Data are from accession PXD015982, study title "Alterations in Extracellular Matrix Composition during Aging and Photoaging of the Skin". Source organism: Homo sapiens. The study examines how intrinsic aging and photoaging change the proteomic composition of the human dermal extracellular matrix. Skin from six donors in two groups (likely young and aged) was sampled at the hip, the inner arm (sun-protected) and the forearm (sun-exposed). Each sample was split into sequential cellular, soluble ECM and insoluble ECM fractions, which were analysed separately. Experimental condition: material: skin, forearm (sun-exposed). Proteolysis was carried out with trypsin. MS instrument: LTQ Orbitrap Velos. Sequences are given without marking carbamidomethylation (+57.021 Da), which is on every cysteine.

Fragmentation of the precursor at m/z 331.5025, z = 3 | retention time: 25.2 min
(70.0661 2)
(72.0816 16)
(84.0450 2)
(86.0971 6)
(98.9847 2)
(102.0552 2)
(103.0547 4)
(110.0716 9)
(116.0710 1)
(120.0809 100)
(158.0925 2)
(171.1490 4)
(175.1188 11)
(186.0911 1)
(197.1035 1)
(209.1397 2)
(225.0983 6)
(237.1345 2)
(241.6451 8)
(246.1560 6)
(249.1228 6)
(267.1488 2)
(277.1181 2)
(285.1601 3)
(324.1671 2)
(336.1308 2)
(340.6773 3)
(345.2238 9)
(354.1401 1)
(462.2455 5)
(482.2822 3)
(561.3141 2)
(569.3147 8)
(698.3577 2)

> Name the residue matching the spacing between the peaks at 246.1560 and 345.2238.
With a residue mass of 99.0684, valine (V) matches the gap of 99.0678.

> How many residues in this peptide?
8 residues.

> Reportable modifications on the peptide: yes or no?
No, nothing to report.

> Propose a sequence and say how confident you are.
FFESHVAR
How sure: very high

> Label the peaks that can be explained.
y1+: 175.1188
y2+: 246.1560
y3+: 345.2238
y4+: 482.2822
y4++: 241.6451
y5+: 569.3147
y5++: 285.1601
y6+: 698.3577
y1-NH3+: 158.0925
y6-H2O++: 340.6773
a2+: 267.1488
int SH-CO: 197.1035
int HV-CO: 209.1397
int SH: 225.0983
int HV: 237.1345
int FE-CO: 249.1228
int FE: 277.1181
int SHV: 324.1671
int ESH-H2O: 336.1308
int ESH: 354.1401
imm(V): 72.0816
imm(E-H2O): 84.0450
imm(E): 102.0552
imm(H): 110.0716
imm(F): 120.0809

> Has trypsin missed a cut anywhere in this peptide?
Count: 0.

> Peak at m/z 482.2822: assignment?
The peak at m/z 482.2822 is y4+: the last 4 residues (HVAR), charge 1+.

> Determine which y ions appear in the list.
y1, y2, y3, y4, y5 and y6.

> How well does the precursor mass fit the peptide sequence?
Computed m/z 331.5031, giving -1.9 ppm error.